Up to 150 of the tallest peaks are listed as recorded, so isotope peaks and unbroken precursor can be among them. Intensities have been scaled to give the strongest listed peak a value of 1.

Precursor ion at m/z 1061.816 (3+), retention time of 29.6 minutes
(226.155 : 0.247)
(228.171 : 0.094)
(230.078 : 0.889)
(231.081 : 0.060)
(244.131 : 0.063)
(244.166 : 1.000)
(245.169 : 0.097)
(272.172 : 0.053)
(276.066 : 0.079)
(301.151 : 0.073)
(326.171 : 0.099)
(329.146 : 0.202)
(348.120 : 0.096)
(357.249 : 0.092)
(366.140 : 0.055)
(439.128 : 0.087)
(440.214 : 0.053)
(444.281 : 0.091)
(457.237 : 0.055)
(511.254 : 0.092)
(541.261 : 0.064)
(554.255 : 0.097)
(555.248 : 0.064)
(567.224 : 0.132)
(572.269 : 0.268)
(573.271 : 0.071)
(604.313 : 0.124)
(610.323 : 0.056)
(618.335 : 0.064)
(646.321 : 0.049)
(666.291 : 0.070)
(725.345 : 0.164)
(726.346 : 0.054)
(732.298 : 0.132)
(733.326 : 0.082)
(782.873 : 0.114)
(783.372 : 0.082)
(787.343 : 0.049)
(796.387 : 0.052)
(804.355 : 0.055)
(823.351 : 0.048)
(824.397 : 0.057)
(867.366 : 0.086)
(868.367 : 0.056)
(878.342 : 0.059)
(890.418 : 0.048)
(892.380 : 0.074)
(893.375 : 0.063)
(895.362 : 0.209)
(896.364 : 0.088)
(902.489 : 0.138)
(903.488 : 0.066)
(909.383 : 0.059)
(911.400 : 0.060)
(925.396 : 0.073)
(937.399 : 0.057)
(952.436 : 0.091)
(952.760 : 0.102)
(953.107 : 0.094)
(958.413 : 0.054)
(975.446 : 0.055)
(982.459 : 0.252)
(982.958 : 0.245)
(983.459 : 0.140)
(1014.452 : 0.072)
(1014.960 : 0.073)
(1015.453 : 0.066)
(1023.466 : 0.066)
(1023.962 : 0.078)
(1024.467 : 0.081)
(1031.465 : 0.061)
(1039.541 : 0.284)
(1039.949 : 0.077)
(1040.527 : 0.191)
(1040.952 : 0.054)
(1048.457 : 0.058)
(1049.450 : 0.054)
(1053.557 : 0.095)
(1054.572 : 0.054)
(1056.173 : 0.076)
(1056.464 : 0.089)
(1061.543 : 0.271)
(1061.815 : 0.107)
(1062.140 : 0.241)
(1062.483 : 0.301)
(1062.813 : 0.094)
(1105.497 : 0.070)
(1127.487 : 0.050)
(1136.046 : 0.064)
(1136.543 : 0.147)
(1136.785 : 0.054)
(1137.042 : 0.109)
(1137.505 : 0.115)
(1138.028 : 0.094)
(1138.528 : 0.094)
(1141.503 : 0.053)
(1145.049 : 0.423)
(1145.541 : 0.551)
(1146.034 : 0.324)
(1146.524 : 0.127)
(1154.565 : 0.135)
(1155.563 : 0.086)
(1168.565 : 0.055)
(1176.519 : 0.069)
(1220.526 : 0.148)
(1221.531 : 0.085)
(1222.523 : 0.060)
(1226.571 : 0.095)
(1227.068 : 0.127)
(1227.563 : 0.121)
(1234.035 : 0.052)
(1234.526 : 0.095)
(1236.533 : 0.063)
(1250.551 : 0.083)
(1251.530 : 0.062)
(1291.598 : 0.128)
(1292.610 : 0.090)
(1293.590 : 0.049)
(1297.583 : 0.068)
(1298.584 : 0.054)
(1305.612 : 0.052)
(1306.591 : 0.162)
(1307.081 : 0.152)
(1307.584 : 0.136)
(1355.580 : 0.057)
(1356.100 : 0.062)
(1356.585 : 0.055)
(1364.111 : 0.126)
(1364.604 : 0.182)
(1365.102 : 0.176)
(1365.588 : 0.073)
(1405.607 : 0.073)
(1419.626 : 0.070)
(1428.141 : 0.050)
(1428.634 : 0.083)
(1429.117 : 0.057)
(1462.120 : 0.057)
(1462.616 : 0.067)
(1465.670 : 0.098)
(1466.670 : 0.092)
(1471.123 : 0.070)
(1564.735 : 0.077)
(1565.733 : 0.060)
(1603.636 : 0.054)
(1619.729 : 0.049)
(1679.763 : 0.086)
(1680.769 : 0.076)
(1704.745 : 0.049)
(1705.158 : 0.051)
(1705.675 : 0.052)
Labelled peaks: 244.17 = y2 | 357.25 = y3 | 444.28 = y4 | 604.31 = y5 | 1039.54 = y9 | 1154.57 = y10 | 646.32 = y11 2+ | 1465.67 = y12 | 1564.74 = y13 | 782.87 = y13 2+ | 1679.76 = y14 | 982.46 = y17 2+ | 1145.05 = y20 2+ | 1226.57 = y21 2+ | 1306.59 = y22 2+ | 1364.11 = y23 2+ | 1428.14 = y24 2+ | 952.44 = y24 3+ | 230.08 = b2 | 329.15 = b3 | 457.24 = b4 | 572.27 = b5 | 732.30 = b6 | 895.36 = b7 | 1105.50 = b9 | 1220.53 = b10 | 1405.61 = b12 | 1234.04 = b21 2+ | 226.16 = y2-H2O | 1136.54 = y10-H2O | 1031.47 = y18-NH3 2+ | 1136.05 = y20-H2O 2+ | 1297.58 = y22-H2O 2+ | 1419.63 = y24-NH3 2+ | 440.21 = b4-NH3 | 554.26 = b5-H2O | 555.25 = b5-NH3 | 878.34 = b7-NH3 | 301.15 = a3 | 867.37 = a7 | 1061.82 = precursor 3+ | 228.17 = int VK | 244.13 = int KD | 276.07 = int DC(+57.02) | 326.17 = int PLD | 439.13 = int DC(+57.02)Y | 511.25 = int PLDGQ | 567.22 = int KDC(+57.02)Y | 610.32 = int PLDGQV | 231.08 = b2 iso1 | 245.17 = y2 iso1 | 573.27 = b5 iso1 | 783.37 = y13 2+ iso1 | 868.37 = a7 iso1 | 896.36 = b7 iso1 | 982.96 = y17 2+ iso1 | 983.46 = y17 2+ iso2 | 1145.54 = y20 2+ iso1 | 1146.03 = y20 2+ iso2 | 1155.56 = y10 iso1 | 1221.53 = b10 iso1 | 1227.07 = y21 2+ iso1 | 1227.56 = y21 2+ iso2 | 1234.53 = b21 2+ iso1 | 1364.60 = y23 2+ iso1 | 1365.10 = y23 2+ iso2 | 1428.63 = y24 2+ iso1 | 1466.67 = y12 iso1 | 1565.73 = y13 iso1 | 1680.77 = y14 iso1
Putative peptide: DNVKDC(+57.02)YPLDGQVDVC(+71.04)HDHGQIC(+57.02)SLPK (likely, 75%)
Precursor neutral mass: 3182.426 Da

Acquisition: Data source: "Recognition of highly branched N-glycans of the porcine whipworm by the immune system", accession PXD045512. Sampled organism(s): Trichuris suis. Proteins were digested with trypsin. Spectra were acquired on Q Exactive.